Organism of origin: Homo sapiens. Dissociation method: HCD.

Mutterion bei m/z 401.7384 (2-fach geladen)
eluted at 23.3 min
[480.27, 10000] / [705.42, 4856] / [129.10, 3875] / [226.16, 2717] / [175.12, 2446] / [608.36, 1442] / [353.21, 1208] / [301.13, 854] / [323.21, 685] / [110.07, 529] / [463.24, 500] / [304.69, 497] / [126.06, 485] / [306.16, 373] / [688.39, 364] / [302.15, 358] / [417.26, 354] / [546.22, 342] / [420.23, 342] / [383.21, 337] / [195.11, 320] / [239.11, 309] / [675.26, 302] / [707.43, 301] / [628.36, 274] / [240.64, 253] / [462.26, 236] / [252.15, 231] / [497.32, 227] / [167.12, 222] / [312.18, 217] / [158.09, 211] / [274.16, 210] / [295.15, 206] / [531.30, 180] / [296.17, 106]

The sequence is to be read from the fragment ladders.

The uncharged mass of the precursor at m/z 401.7384 (2+) is 801.462 Da.

y ladder (C-terminus first), start = water + proton (19.018):
y1 175.12: +156.10 = R
y2 312.18: +137.06 = H
y3 383.21: +71.03 = A
y4 480.27: +97.06 = P
y5 608.36: +128.09 = K
y6 705.42: +97.06 = P
Mass difference, last y ion to MH+: 97.05 = P

b ions read from the N-terminal end; the starting point is a proton (1.007):
b2 195.11: +194.10 = a gap consistent with P + P
b3 323.21: +128.10 = K
b? 628.36: +305.15 = a gap that this step does not resolve
Going from the last b ion to the whole peptide (MH+ minus water): 156.10 = R

Match = PPKPAHR, mass (calc.) = 801.461 Da.

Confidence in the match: 99%
Marked peaks:
110.07 → immonium H
158.09 → y1-NH3
167.12 → a2
175.12 → y1
195.11 → b2
226.16 → int(PK)
240.64 → y4++
295.15 → y2-NH3
296.17 → y5-NH3++
304.69 → y5++
306.16 → int(PAH)
312.18 → y2
323.21 → b3
353.21 → y6++
383.21 → y3
462.26 → y4-H2O
463.24 → y4-NH3
480.27 → y4
531.30 → int(PKPAH)
608.36 → y5
628.36 → b6
688.39 → y6-NH3
705.42 → y6